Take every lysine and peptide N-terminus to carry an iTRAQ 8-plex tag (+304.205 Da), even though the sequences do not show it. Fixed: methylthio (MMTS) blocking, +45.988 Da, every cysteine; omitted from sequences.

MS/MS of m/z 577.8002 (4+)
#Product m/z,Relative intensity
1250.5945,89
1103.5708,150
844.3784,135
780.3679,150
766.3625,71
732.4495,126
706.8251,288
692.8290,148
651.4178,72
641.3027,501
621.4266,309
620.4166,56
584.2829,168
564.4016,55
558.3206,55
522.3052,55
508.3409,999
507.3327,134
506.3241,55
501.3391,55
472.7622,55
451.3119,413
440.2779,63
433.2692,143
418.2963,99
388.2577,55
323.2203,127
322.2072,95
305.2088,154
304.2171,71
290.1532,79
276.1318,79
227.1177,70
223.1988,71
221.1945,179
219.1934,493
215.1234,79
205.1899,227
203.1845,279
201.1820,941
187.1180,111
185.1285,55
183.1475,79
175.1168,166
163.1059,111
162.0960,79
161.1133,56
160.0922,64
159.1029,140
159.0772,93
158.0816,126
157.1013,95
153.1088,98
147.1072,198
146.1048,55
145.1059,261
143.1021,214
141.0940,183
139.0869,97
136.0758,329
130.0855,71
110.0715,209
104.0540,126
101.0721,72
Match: QSSSSRDDNMFQIGK
Confidence: very high
Next best: none
PTMs: only the fixed ones
Elemental formula: C82[13C]14H158N28[15N]2O33S
Error: -0.9 ppm
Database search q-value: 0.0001
Protein: Activated RNA polymerase II transcriptional coactivator p15 (SUB1, P53999)
Residues: 54-68
Order taken from the database: S2-D8, G14-K15
Assignments:
  101.0721 immonium Q
  104.0540 immonium M
  433.2692 b1
  508.3409 y2
  584.2829 b8^2
  621.4266 y3
  641.3027 b9^2
  706.8251 b10^2
  732.4495 y4-NH3
  780.3679 b11^2
  844.3784 b12^2

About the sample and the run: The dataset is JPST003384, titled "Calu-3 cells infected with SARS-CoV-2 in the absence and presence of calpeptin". Sample from Homo sapiens. Recorded for this sample: strain: Calu-3; material: cells. The enzyme used for digestion was trypsin. For these measurements the instrument was TripleTOF 5600.